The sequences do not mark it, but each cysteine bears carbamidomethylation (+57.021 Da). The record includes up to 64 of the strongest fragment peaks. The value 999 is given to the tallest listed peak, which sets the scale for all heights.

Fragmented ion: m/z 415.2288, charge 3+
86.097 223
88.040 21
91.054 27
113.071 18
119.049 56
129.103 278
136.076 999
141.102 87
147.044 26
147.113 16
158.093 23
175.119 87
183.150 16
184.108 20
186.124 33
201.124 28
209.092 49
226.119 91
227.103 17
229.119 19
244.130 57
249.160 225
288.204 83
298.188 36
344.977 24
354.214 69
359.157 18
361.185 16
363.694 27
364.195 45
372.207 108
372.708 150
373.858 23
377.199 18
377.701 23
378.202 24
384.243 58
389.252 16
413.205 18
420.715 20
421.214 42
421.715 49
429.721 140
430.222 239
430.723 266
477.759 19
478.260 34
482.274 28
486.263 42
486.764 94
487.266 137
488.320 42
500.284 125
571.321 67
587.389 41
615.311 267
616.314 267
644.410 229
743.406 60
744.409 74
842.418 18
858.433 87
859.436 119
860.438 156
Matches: not identified
Neutral mass: 1242.665 Da

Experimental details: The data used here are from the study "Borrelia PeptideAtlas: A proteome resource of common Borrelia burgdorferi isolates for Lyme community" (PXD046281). The biological source of the sample is Borreliella burgdorferi. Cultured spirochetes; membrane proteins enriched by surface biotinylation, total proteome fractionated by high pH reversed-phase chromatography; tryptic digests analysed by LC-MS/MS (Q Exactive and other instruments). The sample: run type: fraction series; strain: B31-5A4; extract: total proteome, high pH reversed-phase fractionation; fraction: fraction 8.